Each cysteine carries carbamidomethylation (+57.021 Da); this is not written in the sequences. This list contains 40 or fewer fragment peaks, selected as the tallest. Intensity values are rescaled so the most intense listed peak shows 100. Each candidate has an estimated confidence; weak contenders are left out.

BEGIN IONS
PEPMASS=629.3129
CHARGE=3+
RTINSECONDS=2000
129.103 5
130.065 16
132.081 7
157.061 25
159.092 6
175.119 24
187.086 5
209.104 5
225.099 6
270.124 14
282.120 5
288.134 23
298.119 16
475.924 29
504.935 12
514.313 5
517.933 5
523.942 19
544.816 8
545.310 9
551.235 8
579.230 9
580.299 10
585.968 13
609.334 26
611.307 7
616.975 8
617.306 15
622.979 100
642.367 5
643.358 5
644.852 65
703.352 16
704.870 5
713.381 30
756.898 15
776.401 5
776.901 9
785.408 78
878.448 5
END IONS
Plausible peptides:
#1 EWGSHAQ[+0.9840]TSQIQSIRR via the M+1 peak, 45%
#2 EWGSHAQTSQIQ[+0.9840]SIRR via the M+1 peak, 30%
Precursor neutral mass: 1884.917 Da (M+1 peak)
Fragment annotation, taking the likeliest candidate:
159.092	imm W
175.119	y1
209.104	int HA
225.099	int SH
282.120	int GSH
288.134	a2
298.119	b2-H2O
504.935	y13+++
514.313	y4-NH3
523.942	y14+++
544.816	y9++
579.230	b5-H2O
585.968	y15+++
609.334	y10++
622.979	parent-H2O+++
642.367	y5-NH3
644.852	y11++
704.870	y12-NH3++
713.381	y12++
756.898	y13++
776.401	y14-H2O++
776.901	y14-NH3++
785.408	y14++
878.448	y15++

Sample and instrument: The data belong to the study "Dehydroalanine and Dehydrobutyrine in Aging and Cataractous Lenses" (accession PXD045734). Source organism: Homo sapiens. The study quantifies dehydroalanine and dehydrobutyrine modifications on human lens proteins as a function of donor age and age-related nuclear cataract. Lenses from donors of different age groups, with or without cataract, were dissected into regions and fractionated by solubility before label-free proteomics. The sample: material: lens fiber cells; extract: urea-insoluble fraction; lens region: outer nucleus. The protease here was trypsin. Spectra from Q Exactive, fragmentation method HCD.